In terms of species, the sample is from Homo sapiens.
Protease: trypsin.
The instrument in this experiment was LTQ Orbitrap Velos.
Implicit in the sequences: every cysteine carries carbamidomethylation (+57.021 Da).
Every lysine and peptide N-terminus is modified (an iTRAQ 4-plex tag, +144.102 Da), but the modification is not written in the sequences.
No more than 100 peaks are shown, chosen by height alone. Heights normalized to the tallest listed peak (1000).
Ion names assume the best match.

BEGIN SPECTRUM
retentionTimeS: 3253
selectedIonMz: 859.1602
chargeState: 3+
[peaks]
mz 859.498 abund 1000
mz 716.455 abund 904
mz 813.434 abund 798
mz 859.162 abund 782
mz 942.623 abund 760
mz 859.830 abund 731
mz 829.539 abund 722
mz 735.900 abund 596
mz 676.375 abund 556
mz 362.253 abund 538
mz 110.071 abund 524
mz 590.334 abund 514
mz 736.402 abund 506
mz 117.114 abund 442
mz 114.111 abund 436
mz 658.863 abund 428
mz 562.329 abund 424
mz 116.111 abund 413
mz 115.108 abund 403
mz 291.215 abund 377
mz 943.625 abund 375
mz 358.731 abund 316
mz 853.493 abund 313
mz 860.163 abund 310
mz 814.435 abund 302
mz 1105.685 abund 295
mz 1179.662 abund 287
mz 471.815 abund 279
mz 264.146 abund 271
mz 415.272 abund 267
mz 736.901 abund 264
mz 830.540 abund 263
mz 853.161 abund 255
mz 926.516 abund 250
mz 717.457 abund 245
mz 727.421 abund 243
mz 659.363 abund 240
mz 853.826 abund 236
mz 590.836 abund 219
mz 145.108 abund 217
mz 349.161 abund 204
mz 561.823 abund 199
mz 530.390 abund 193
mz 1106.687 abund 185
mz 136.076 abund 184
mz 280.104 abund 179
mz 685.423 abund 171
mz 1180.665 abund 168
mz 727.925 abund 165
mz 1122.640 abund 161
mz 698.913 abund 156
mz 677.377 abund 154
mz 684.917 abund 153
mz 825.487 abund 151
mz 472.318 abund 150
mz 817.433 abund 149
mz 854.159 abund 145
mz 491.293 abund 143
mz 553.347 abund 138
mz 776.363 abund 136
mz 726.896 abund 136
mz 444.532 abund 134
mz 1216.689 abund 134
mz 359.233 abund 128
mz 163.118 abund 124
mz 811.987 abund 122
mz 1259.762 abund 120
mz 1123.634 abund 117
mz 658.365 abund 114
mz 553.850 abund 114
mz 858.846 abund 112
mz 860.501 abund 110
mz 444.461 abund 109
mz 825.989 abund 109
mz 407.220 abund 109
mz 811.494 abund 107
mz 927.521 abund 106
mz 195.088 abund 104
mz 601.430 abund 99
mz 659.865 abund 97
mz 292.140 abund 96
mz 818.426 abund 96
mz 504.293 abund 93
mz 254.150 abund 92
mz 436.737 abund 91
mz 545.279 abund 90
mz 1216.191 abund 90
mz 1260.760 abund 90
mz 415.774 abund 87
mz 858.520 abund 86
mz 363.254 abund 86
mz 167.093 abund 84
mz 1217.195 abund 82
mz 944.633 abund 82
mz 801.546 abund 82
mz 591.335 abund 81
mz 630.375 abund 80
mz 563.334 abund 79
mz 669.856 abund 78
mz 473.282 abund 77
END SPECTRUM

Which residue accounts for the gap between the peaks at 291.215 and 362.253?
The step is 71.038; alanine (A) has residue mass 71.037 and matches it.

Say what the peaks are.
y1 +K: 291.215
y2 +A: 362.253
y3 +E: 491.293
y4 +A: 562.329
y5 +N: 676.375
y6 +H: 813.434
y6^2: 407.220
y7 +I: 926.516
y9 +PV: 1122.640
y9^2: 561.823
y10 +G: 1179.662
y10^2: 590.334
y11^2 +H: 658.863
y13^2 +PG: 735.900
y14^2 +Y: 817.433
b2 +IK: 530.390
b3 +A: 601.430
b4 +D: 716.455
b4^2: 358.731
b5 +I: 829.539
b5^2: 415.272
b6 +I: 942.623
b6^2: 471.815
b7 +Y: 1105.685
b7^2: 553.347
b9 +PG: 1259.762
b10^2 +H: 698.913
b11^2 +G: 727.421
b13^2 +PV: 825.487
y3-H2O: 473.282
y5-H2O: 658.365
y8-H2O^2: 504.293
y13-H2O^2: 726.896
a5: 801.546
precursor-H2O^3: 853.161
precursor^3: 859.162
internal-GH-CO: 167.093
internal-GH: 195.088
internal-GPV: 254.150
internal-PGH: 292.140
internal-PGHG: 349.161
H immonium: 110.071
Y immonium: 136.076
tag ion: 145.108
reporter ion: 114.111
reporter ion: 115.108
reporter ion: 116.111
reporter ion: 117.114
b4^2+i: 359.233
y2+i: 363.254
b5^2+i: 415.774
b6^2+i: 472.318
b7^2+i: 553.850
y4+i: 563.334
y10^2+i: 590.836
y10^2+2i: 591.335
y11^2+i: 659.363
y11^2+2i: 659.865
y5+i: 677.377
b4+i: 717.457
b11^2+i: 727.925
y13^2+i: 736.402
y13^2+2i: 736.901
y6+i: 814.435
b13^2+i: 825.989
b5+i: 830.540
precursor-H2O^3+i: 853.493
precursor-H2O^3+2i: 853.826
precursor-H2O^3+3i: 854.159
precursor^3+i: 859.498
precursor^3+2i: 859.830
precursor^3+3i: 860.163
y7+i: 927.521
b6+i: 943.625
b6+2i: 944.633
b7+i: 1106.687
y9+i: 1123.634
y10+i: 1180.665
b9+i: 1260.760

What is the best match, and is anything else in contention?
* IKADIIYPGHGPVIHNAEAK (near certain, 99%)